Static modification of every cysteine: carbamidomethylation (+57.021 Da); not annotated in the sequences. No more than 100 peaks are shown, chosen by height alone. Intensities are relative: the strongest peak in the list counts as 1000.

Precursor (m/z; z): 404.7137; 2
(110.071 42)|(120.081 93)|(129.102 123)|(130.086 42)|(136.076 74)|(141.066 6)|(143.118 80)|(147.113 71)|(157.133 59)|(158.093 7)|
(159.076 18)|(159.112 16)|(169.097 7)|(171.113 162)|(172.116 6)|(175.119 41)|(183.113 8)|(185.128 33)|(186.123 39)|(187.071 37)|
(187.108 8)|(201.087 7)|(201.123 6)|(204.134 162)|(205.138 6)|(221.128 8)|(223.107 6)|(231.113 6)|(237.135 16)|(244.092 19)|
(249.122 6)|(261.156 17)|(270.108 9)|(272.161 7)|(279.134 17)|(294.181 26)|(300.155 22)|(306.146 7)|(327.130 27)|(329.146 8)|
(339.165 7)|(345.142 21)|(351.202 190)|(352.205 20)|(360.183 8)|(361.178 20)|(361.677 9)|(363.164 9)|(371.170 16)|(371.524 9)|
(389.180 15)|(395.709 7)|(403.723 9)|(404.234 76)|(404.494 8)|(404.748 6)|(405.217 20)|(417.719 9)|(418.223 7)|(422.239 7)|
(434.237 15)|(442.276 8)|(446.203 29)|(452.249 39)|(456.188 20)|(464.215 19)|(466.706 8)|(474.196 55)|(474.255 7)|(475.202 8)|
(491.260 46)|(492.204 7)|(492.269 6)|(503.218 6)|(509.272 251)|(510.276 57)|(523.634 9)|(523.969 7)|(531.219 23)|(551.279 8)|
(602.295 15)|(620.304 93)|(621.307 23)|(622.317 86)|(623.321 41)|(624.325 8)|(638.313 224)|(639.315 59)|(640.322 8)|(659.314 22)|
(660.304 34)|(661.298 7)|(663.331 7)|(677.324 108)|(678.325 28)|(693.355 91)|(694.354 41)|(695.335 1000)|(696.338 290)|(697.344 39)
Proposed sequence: LGEGTFGK
Certainty: 0.99
Modifications: none | Monoisotopic mass: 807.4127 Da | Intensity explained: 74% | Protein match: Dual specificity protein kinase CLK3 (CLK3, P49761) | Species: Homo sapiens | Precursor neutral mass: 807.413 Da
Fragment ions: immonium F at 120.081; y1-H2O at 129.102; y1-NH3 at 130.086; GT-H2O internal at 141.066; a2 at 143.118; y1 at 147.113; GT internal at 159.076; b2 at 171.113; b2 M+1 at 172.116; y2-H2O at 186.123; GE internal at 187.071; y2-NH3 at 187.108; y2 at 204.134; y2 M+1 at 205.138; TF-CO internal at 221.128; TF-H2O internal at 231.113; GEG internal at 244.092; TF internal at 249.122; a3 at 272.161; b3 at 300.155; GTF internal at 306.146; b4-H2O at 339.165; GEGT internal at 345.142; y3 at 351.202; y3 M+1 at 352.205; GTFG internal at 363.164; prec-H2O++ at 395.709; y4-H2O at 434.237; y4 at 452.249; y5-H2O at 491.260; y5 at 509.272; y5 M+1 at 510.276; y6-H2O at 620.304; y6-H2O M+1 at 621.307; y6 at 638.313; y6 M+1 at 639.315; y6 M+2 at 640.322; y7-H2O at 677.324; y7-H2O M+1 at 678.325; y7 at 695.335; y7 M+1 at 696.338; y7 M+2 at 697.344

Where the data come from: The sample is from Homo sapiens. These are HCD spectra.